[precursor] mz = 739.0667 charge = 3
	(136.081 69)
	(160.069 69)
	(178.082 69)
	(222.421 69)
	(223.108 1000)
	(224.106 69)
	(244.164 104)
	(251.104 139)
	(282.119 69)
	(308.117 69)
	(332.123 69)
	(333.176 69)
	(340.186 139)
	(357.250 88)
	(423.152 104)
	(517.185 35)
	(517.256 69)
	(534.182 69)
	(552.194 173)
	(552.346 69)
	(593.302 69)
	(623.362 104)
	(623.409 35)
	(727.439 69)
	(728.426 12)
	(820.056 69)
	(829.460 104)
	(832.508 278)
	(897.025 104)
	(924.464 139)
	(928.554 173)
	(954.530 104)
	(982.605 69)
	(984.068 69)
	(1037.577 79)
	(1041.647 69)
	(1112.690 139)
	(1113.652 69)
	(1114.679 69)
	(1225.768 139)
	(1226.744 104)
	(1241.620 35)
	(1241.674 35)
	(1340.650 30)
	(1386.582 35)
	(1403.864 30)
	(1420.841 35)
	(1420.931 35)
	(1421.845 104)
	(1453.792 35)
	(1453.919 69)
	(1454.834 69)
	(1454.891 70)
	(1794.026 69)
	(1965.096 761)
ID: SYGDEPLEVLAIVTNEKLPK, very strong
Calculated monoisotopic mass: 2214.1784 Da
Explained intensity: 58%
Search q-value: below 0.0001
Fragment matches: 244.16 -> y2; 357.25 -> y3; 728.43 -> y6; 928.55 -> y8; 1041.65 -> y9; 1225.77 -> y11; 727.44 -> y13++; 832.51 -> y15++; 897.03 -> y16++; 954.53 -> y17++; 1965.10 -> y18; 251.10 -> b2; 423.15 -> b4; 552.19 -> b5; 534.18 -> b5-H2O; 223.11 -> a2; 340.19 -> internal EPL

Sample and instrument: Recorded for this sample: organism: Schwanniomyces etchellsii; strain: CECT 11406; material: yeast cells. Protein cleavage by trypsin. Acquisition instrument: TripleTOF 6600+.